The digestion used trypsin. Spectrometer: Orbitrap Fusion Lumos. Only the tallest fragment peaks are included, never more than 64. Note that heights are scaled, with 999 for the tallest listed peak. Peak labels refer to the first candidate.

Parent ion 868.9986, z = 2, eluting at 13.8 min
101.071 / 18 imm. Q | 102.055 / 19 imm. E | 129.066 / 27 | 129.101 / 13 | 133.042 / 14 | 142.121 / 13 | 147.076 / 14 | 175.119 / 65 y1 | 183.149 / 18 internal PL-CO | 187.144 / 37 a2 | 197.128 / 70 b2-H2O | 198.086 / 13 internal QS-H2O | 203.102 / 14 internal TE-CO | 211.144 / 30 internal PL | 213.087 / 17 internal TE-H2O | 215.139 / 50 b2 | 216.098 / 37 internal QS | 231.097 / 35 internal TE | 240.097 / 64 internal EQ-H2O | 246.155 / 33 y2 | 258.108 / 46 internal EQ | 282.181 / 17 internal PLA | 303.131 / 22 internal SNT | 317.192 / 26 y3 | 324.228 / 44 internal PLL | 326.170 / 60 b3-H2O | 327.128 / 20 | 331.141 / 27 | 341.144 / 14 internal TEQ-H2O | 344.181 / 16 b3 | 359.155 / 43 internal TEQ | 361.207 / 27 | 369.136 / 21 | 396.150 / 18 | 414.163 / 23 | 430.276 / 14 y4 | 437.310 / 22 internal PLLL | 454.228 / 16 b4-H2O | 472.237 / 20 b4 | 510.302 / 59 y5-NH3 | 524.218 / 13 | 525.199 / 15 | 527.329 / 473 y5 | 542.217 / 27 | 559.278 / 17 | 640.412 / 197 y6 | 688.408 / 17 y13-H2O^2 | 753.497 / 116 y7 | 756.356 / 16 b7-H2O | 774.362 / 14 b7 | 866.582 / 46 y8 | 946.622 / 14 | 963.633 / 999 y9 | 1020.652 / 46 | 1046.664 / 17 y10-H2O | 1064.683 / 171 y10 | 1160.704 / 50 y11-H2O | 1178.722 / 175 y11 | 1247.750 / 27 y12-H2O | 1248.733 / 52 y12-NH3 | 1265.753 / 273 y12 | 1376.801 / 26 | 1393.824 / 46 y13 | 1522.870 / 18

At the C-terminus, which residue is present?
R (arginine).

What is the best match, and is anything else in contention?
LTEQSNTPLLLPLAAR
Confidence in the match: firm, 99%

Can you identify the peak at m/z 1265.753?
m/z: 1265.753 | Ion: y12 | Description: the last 12 residues (SNTPLLLPLAAR), charge 1+